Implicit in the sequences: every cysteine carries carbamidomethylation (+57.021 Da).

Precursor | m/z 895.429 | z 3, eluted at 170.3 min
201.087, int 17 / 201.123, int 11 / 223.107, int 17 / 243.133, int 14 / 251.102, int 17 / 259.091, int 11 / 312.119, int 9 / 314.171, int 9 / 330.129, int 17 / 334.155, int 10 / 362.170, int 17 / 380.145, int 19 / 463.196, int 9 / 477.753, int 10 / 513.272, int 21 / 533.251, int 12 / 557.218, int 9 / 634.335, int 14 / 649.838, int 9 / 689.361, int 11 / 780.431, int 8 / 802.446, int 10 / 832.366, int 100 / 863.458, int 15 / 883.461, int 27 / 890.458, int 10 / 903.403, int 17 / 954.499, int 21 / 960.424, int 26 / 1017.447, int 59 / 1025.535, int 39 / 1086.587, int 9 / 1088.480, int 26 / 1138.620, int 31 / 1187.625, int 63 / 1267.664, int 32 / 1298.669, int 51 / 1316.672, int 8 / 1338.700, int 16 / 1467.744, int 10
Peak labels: y4 (533.25) | y7 (832.37) | y8 (903.40) | y9 (960.42) | y10 (1017.45) | y11 (1088.48) | b8 (883.46) | b9 (954.50) | b9 2+ (477.75) | b10 (1025.54) | b10 2+ (513.27) | b11 (1138.62) | b12 (1267.66) | b12 2+ (634.34) | b13 (1338.70) | b14 (1467.74) | int(EA) (201.09) | int(LE) (243.13) | int(EE) (259.09) | int(EAE-H2O) (312.12) | int(ALE) (314.17) | int(EAE) (330.13) | int(PSDEQ) (557.22)
Likeliest peptide: ADLADRLQAALEAEEAGGAPSDEQEK
Reliability: 99%
Theoretical neutral mass: 2683.2573 Da; Intensity explained: 65%; Backbone bonds with an ion: 13 of 25; Protein match: Heterogeneous nuclear ribonucleoprotein U-like protein 1 (hnrnpul1l, A0A8M1RF06); Location: 30-55; Organism: Danio rerio; Precursor neutral mass: 2683.265 Da; Order not shown by the fragments: A1-Q8, P20-D22, E23-K26

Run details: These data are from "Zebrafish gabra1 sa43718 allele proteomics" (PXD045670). The sample was sourced from Danio rerio. Sample details: material: whole brain homogenate. Enzymatic digestion was performed using trypsin. Note that the instrument was Q Exactive.